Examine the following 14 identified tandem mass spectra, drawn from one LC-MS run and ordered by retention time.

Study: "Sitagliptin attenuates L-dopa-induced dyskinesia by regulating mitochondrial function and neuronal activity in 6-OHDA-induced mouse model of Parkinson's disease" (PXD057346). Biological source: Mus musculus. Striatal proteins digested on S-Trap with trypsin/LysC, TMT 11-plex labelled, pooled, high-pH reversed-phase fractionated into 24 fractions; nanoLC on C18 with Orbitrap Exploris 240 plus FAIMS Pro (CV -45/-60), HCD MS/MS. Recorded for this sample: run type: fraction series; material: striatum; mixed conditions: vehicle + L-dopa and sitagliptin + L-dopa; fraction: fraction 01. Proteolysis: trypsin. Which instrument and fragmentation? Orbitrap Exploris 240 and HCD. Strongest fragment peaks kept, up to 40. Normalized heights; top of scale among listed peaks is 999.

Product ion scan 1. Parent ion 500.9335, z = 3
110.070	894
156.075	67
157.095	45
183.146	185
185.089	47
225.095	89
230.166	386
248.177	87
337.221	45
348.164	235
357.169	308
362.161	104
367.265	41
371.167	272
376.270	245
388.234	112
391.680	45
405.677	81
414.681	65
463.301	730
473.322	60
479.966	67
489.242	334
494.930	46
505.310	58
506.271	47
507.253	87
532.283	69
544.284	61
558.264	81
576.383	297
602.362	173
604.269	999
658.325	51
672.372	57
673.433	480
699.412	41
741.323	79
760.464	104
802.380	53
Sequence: (+229.16)-AAGDGGSGPPEK(+229.16) (90%)
Chemical formula: C58[13C]8H107N15[15N]2O22
Intensity explained: 15%
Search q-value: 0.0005
Protein match: E3 ubiquitin-protein ligase BRE1B (Rnf40, Q3U319)
Species: Mus musculus
Explained peaks:
230.166 intact tag
376.270 y1
602.362 y3
544.284 b4
505.310 y2
802.380 b8
658.325 b6
494.930 parent-H2O 3+
699.412 y4

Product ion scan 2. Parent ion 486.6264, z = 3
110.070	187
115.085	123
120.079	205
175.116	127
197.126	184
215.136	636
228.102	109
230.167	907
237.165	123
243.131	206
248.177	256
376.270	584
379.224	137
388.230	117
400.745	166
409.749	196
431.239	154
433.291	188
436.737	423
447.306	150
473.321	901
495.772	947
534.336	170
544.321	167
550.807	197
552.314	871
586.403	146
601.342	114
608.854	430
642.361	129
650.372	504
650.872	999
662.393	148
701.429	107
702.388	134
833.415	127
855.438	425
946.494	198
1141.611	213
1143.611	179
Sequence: (+229.16)-NSIGRDIPK(+229.16) (99%)
Chemical formula: C58[13C]8H114N16[15N]2O18
Intensity explained: 34%
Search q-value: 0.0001
Protein match: Large ribosomal subunit protein uL1m (Mrpl1, Q99N96)
Species: Mus musculus
Explained peaks:
230.167 intact tag
473.321 y2
376.270 y1
855.438 b6-NH3
436.737 b6 2+
544.321 b3
431.239 b2
586.403 y3
379.224 b5 2+
237.165 y2 2+
601.342 b4
701.429 y4

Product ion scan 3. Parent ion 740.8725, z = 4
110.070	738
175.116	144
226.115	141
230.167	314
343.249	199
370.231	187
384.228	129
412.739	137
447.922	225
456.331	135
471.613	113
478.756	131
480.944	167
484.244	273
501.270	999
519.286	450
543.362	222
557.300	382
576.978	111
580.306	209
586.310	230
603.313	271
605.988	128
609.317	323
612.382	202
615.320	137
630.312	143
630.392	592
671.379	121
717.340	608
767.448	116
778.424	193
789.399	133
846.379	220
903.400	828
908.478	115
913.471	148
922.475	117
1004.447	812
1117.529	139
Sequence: (+229.16)-IISSHGC(+57.02)K(+229.16)VDNSSLTGESEPQTR (99%)
Chemical formula: C117[13C]8H208N34[15N]2O44S
Intensity explained: 84%
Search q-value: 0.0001
Protein match: Sodium/potassium-transporting ATPase subunit alpha-2 (Atp1a2, Q6PIE5)
Species: Mus musculus
Explained peaks:
501.270 y4
903.400 y8
1004.447 y9
110.070 immonium H
717.340 y6
630.392 b4
519.286 b10 3+
557.300 b11 3+
230.167 intact tag
484.244 y4-NH3
586.310 b12 3+
447.922 b8 3+
543.362 b3
846.379 y7
612.382 b4-H2O
343.249 b1
778.424 b10 2+
480.944 b9 3+
913.471 b13-H2O 2+
175.116 y1
630.312 y5
226.115 internal PQ
1117.529 y10
412.739 b6 2+
615.320 b13 3+
456.331 b2
384.228 b5 2+
671.379 b8 2+
922.475 b13 2+
767.448 b5

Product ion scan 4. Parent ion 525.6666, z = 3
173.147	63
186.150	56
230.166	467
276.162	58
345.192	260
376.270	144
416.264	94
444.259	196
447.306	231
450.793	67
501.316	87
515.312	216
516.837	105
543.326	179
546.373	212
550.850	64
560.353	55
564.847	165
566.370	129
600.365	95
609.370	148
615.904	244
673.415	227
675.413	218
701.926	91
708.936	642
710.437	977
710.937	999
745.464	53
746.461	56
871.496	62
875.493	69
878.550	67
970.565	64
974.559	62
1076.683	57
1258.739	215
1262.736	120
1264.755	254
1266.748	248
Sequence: (+229.16)-DVVK(+229.16)EVAK(+229.16) (99%)
Chemical formula: C63[13C]12H130N13[15N]3O19
Intensity explained: 39%
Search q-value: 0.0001
Protein match: Proteasome subunit alpha type-3 (Psma3, O70435)
Species: Mus musculus
Explained peaks:
230.166 intact tag
345.192 b1
615.904 y7 2+
447.306 y2
675.413 y4
515.312 b5 2+
546.373 y3
444.259 b2
543.326 b3
564.847 b6 2+
376.270 y1
566.370 y6 2+
516.837 y5 2+
600.365 b7 2+
416.264 a2
450.793 b4 2+

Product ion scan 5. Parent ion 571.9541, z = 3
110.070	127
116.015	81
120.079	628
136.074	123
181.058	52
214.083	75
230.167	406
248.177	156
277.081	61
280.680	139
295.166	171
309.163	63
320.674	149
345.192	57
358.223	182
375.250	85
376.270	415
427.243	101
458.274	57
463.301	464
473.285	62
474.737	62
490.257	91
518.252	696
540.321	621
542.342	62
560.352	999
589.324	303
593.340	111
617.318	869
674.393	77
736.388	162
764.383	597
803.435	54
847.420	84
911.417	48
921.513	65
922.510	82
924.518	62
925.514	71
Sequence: (+229.16)-QC(+57.02)VFM(+15.99)ENPSK(+229.16) (99%)
Chemical formula: C68[13C]8H122N16[15N]2O22S2
Intensity explained: 72%
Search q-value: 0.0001
Protein match: C2 domain-containing protein 5 (C2cd5, Q7TPS5)
Species: Mus musculus
Explained peaks:
560.352 y3
617.318 b3
518.252 b2
120.079 immonium F
764.383 b4
463.301 y2
376.270 y1
230.167 intact tag
589.324 a3
358.223 b1
736.388 a4
280.680 y3 2+
490.257 a2
847.420 b5-CH4SO
674.393 y4
542.342 y3-H2O
277.081 internal M(+15.99)E
803.435 y5
911.417 b5

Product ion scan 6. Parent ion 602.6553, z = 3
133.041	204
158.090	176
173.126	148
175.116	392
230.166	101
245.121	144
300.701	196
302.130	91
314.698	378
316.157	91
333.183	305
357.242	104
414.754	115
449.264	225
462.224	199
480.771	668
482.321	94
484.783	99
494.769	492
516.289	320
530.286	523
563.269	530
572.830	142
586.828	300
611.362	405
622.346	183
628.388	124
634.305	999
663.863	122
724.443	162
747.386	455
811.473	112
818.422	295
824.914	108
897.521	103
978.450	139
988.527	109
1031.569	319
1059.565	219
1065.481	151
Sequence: (+229.16)-RIEISC(+57.02)ALATEASR (99%)
Chemical formula: C72[13C]4H133N22[15N]O25S
Intensity explained: 79%
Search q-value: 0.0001
Protein match: Pleckstrin homology domain-containing family A member 6 (Plekha6, Q7TQG1)
Species: Mus musculus
Explained peaks:
634.305 y6
563.269 y5
530.286 b7 2+
494.769 b6 2+
747.386 y7
611.362 b3-NH3
175.116 y1
314.698 b3 2+
1031.569 a7
333.183 y3
586.828 b8 2+
818.422 y8
1059.565 b7
133.041 immonium C(cam)
462.224 y4
622.346 b9 2+
158.090 y1-NH3
724.443 b4-NH3
1065.481 y10
245.121 y2-NH3
978.450 y9
628.388 b3
663.863 b10-H2O 2+
414.754 b5 2+
811.473 b5-NH3
988.527 b6
230.166 intact tag
482.321 b2-NH3
316.157 y3-NH3
302.130 internal ATE

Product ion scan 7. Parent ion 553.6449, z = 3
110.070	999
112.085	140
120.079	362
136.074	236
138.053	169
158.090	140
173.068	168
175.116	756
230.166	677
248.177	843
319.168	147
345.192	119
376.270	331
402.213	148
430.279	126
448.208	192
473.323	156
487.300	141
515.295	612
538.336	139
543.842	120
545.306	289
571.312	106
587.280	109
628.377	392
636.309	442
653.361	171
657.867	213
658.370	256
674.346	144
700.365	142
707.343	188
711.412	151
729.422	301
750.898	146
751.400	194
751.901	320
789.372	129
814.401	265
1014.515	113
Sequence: (+229.16)-DGLLTVNLREGSR (99%)
Chemical formula: C67[13C]4H124N21[15N]O23
Intensity explained: 46%
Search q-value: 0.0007
Protein match: Pleckstrin homology domain-containing family B member 1 (Plekhb1, Q9QYE9)
Species: Mus musculus
Explained peaks:
175.116 y1
230.166 intact tag
515.295 b3
628.377 b4
729.422 b5
814.401 y7-NH3
658.370 y12 2+ isotope
657.867 y12 2+
448.208 y4
711.412 b5-H2O
402.213 b2
319.168 y3
700.365 y6-NH3
487.300 a3
158.090 y1-NH3
112.085 immonium R-NH3
345.192 b1
1014.515 y9-NH3
587.280 y5-NH3

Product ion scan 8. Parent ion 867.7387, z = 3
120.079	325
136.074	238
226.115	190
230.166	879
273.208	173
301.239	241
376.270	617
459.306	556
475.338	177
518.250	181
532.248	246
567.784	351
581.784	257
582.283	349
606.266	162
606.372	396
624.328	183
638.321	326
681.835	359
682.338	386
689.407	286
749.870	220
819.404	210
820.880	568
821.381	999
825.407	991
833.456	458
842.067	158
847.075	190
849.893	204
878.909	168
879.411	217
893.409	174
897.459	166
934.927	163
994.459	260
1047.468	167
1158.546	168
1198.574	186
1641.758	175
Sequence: (+229.16)-SC(+57.02)EREATVLSYDGSM(+15.99)FM(+15.99)K(+229.16) (90%)
Chemical formula: C104[13C]8H179N25[15N]2O37S3
Intensity explained: 54%
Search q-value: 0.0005
Protein match: Neurexin-1 (Nrxn1, Q9CS84)
Species: Mus musculus
Explained peaks:
821.381 b12 2+ isotope
230.166 intact tag
376.270 y1
820.880 b12 2+
459.306 y2-CH4SO
606.372 y3-CH4SO
682.338 b10 2+ isotope
681.835 b10 2+
582.283 b8 2+ isotope
638.321 b9 2+
120.079 immonium F
581.784 b8 2+
532.248 b7 2+
136.074 immonium Y
897.459 y6-CH4SO
606.266 b3

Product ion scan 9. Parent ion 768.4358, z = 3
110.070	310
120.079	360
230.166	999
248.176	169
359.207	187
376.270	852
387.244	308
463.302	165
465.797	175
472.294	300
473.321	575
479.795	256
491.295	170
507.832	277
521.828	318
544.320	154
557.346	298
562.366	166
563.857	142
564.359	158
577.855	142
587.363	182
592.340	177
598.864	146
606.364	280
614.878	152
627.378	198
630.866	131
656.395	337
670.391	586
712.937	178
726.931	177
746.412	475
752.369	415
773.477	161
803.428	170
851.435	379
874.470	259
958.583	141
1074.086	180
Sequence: (+229.16)-ELK(+229.16)EPVGQIVC(+57.02)TDK(+229.16) (99%)
Chemical formula: C93[13C]12H178N21[15N]3O30S
Intensity explained: 45%
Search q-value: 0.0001
Protein match: WD repeat and FYVE domain-containing protein 3 (Wdfy3, Q6VNB8)
Species: Mus musculus
Explained peaks:
230.166 intact tag
376.270 y1
670.391 b8 2+
752.369 y4
851.435 y5
472.294 b2
606.364 b7 2+
479.795 b4 2+
359.207 b1
592.340 y3
726.931 b9 2+
491.295 y2
577.855 b6 2+
958.583 b4

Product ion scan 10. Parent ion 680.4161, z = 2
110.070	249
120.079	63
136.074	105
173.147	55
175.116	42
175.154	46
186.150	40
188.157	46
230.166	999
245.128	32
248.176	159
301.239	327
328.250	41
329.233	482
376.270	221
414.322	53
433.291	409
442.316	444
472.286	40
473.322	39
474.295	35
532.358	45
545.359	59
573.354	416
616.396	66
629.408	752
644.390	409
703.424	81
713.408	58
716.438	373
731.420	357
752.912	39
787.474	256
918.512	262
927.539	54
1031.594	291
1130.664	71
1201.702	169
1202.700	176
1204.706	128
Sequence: (+229.16)-VLMASPVGK(+229.16) (99%)
Chemical formula: C56[13C]8H112N12[15N]2O15S
Intensity explained: 81%
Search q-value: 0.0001
Protein match: Importin-4 (Ipo4, Q8VI75)
Species: Mus musculus
Explained peaks:
230.166 intact tag
629.408 y4
329.233 b1
442.316 b2
573.354 b3
644.390 b4
433.291 y2
716.438 y5
731.420 b5
301.239 a1
1031.594 y8
918.512 y7
787.474 y6
376.270 y1
703.424 a5
616.396 a4
545.359 a3
713.408 b5-H2O
927.539 b7
414.322 a2
532.358 y3
245.128 internal LM

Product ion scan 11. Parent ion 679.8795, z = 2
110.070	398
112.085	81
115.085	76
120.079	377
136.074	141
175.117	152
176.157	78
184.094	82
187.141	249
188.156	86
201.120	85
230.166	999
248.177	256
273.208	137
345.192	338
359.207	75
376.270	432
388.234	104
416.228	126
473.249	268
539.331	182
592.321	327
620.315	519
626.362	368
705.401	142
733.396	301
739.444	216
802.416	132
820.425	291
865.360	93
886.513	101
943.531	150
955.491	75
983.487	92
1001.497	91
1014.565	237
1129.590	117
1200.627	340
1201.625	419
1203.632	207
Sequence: (+229.16)-DAGFLSYK(+229.16) (99%)
Chemical formula: C58[13C]8H101N11[15N]2O17
Intensity explained: 67%
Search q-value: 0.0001
Protein match: Contactin-associated protein-like 2 (Cntnap2, Q9CPW0)
Species: Mus musculus
Explained peaks:
230.166 intact tag
620.315 b4
376.270 y1
120.079 immonium F
626.362 y3
345.192 b1
592.321 a4
733.396 b5
820.425 b6
473.249 b3
1014.565 y7
739.444 y4
539.331 y2
943.531 y6
705.401 a5
136.074 immonium Y
802.416 b6-H2O
416.228 b2
388.234 a2
886.513 y5
983.487 b7
201.120 internal LS
955.491 a7

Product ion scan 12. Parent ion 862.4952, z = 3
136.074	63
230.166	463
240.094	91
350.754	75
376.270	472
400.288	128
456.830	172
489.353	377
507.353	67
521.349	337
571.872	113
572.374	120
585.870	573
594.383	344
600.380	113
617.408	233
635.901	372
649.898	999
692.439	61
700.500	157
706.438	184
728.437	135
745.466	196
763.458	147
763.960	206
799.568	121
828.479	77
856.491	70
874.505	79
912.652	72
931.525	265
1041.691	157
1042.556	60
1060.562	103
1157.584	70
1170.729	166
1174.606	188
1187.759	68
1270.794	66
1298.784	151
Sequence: (+229.16)-IK(+229.16)VLEEQINEGEQQLK(+229.16) (99%)
Chemical formula: C106[13C]12H200N25[15N]3O35
Intensity explained: 83%
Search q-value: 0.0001
Explained peaks:
649.898 b7 2+
585.870 b6 2+
376.270 y1
230.166 intact tag
489.353 y2
521.349 b5 2+
931.525 y6
617.408 y3
763.960 b9 2+ isotope
745.466 y4
1174.606 y8
706.438 b8 2+
456.830 b4 2+
1170.729 b6
700.500 b2
1041.691 b5
1298.784 b7
763.458 b9 2+
728.437 y4-NH3
400.288 b3 2+
799.568 b3
600.380 y3-NH3
1060.562 y7
874.505 y5
350.754 b2 2+
912.652 b4
1157.584 y8-NH3
856.491 b11 2+
1270.794 a7
1042.556 y7-H2O

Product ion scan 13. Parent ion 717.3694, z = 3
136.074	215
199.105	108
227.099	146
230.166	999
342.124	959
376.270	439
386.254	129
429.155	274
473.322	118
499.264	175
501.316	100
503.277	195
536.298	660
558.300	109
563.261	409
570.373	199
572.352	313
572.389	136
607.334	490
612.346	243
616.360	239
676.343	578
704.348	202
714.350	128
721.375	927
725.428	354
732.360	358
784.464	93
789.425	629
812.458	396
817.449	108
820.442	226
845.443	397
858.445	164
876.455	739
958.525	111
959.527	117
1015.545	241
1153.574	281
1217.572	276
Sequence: (+229.16)-GM(+15.99)ELLSPEDLVNAC(+57.02)K(+229.16) (99%)
Chemical formula: C86[13C]8H158N20[15N]2O30S2
Intensity explained: 75%
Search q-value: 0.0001
Protein match: Vacuolar protein-sorting-associated protein 36 (Vps36, Q91XD6)
Species: Mus musculus
Explained peaks:
230.166 intact tag
342.124 internal PED
721.375 y4
876.455 b6
536.298 y2
789.425 b5
676.343 b4
607.334 y3
376.270 y1
563.261 b3
812.458 b6-CH4SO
725.428 b5-CH4SO
1153.574 b9-CH4SO
1217.572 b9
429.155 internal SPED
612.346 b4-CH4SO
820.442 y5
704.348 y4-NH3
499.264 b3-CH4SO
858.445 b6-H2O
227.099 internal PE
199.105 internal PE-CO

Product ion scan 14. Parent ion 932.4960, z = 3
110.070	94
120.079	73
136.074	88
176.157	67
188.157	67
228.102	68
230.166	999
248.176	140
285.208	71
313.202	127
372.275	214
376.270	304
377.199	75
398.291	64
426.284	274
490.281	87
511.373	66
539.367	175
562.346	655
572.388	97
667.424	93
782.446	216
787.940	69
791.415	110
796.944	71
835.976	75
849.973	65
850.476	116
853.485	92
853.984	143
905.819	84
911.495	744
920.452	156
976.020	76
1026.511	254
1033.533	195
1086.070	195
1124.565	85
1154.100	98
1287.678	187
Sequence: (+229.16)-M(+15.99)ILQDEDITTK(+229.16)IENDWK(+229.16) (99%)
Chemical formula: C115[13C]12H206N25[15N]3O39S
Intensity explained: 69%
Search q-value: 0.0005
Protein match: Plexin-A4 (Plxna4, Q80UG2)
Species: Mus musculus
Explained peaks:
230.166 intact tag
911.495 b6-CH4SO
562.346 y2
376.270 y1
426.284 b2-CH4SO
1026.511 b7-CH4SO
782.446 b5-CH4SO
1033.533 y6
539.367 b3-CH4SO
920.452 y5
853.984 y10 2+ isotope
791.415 y4
572.388 internal TK(+229.16)I
667.424 b4-CH4SO
853.485 y10 2+
490.281 b2
377.199 b1
796.944 y9 2+
787.940 y9-H2O 2+